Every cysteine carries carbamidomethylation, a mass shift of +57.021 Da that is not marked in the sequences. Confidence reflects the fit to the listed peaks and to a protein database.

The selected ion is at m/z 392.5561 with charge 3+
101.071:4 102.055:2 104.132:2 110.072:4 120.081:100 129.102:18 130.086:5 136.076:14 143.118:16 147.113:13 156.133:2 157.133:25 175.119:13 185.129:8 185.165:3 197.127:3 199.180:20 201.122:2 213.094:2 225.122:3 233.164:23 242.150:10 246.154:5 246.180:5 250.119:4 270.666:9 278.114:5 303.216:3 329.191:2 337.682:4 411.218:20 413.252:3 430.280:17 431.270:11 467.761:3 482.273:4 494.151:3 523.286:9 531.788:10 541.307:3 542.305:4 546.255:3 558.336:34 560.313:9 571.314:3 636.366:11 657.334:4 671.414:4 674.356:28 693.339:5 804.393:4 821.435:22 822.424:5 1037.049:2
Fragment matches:
| m/z | ion |
|---|---|
| 147.113 | y1 |
| 303.216 | y2 |
| 431.270 | y3 |
| 560.313 | y4 |
| 674.356 | y5 |
| 337.682 | y5++ |
| 821.435 | y6 |
| 411.218 | y6++ |
| 467.761 | y7++ |
| 531.788 | y9++ |
| 185.129 | b2 |
| 242.150 | b3 |
| 129.102 | y1-H2O |
| 130.086 | y1-NH3 |
| 542.305 | y4-H2O |
| 657.334 | y5-NH3 |
| 804.393 | y6-NH3 |
| 157.133 | a2 |
| 101.071 | immonium Q |
| 102.055 | immonium E |
| 120.081 | immonium F |
Potential peptides:
* LAGLFNEQRK (confidence 99%)
Mods: none; Elemental formula: C52H86N16O15; Error: +0.5 ppm; Bond coverage: 9 of 9

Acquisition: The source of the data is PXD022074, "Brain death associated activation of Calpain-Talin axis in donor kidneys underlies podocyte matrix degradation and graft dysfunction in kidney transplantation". This sample is of Homo sapiens origin. Proteins were cut into peptides with trypsin. MS used: Q Exactive HF.